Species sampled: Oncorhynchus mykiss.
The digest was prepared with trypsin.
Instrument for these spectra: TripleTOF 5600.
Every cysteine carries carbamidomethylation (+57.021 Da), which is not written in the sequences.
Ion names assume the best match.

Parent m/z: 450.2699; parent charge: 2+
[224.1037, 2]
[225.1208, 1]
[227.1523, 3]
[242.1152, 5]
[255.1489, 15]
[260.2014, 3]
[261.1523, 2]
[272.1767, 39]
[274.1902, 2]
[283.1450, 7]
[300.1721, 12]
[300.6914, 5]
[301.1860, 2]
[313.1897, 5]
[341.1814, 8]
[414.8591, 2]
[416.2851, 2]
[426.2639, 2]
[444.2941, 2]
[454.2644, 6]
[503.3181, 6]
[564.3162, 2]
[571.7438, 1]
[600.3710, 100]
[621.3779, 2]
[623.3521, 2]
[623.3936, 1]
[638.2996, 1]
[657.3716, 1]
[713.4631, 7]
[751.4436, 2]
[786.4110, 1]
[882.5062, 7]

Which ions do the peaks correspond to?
{"260.2014": "y2+ +LK", "416.2851": "y4+ +GV", "503.3181": "y5+ +S", "600.3710": "y6+ +P", "300.6914": "y6++", "713.4631": "y7+ +L", "300.1721": "b2+ +WL", "272.1767": "a2+", "224.1037": "int(PSG-H2O)", "242.1152": "int(PSG)", "341.1814": "int(PSGV)"}

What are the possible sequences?
WLPSGVLK
Match confidence: near certain